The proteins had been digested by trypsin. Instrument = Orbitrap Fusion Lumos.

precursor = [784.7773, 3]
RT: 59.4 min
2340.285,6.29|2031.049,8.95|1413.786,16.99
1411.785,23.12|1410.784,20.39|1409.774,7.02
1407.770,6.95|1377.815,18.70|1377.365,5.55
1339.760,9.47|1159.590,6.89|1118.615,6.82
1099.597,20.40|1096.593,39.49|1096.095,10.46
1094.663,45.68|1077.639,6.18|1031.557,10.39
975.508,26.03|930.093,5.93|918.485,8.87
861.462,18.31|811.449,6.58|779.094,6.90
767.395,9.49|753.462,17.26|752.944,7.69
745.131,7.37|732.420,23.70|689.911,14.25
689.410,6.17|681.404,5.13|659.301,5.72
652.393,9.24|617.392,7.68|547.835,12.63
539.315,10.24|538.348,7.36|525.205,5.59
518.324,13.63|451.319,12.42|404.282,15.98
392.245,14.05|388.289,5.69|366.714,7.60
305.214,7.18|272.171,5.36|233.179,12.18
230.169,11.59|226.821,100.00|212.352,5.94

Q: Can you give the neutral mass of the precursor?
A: Computed: 2351.310 Da. Method: (m/z − 1.00728) × 3.

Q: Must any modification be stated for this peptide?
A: Yes, report a TMTpro tag on the N-terminus and a TMTpro tag on K12.

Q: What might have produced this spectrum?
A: [+304.2071]-VNVDENPSVPGK[+304.2071]YGIR (99%)

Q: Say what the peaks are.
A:
- y7+, 1094.663
- b6+, 975.508
- b4+, 732.420
- y10+, 1377.815
- b5+, 861.462
- b1+, 404.282
- b2+, 518.324
- y7++, 547.835
- b3+, 617.392
- intact tag, 305.214
- precursor-NH3+++, 779.094
- b8+, 1159.590
- y7-NH3+, 1077.639
- y10++, 689.410

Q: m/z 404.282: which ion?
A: m/z 404.282 represents b1+, namely the first residue (V), charge 1+.

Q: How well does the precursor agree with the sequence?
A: Expected m/z 784.7771; deviation +0.3 ppm.

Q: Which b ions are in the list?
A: b1, b2, b3, b4, b5, b6 and b8.

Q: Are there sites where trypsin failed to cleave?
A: 1 skipped, after K12.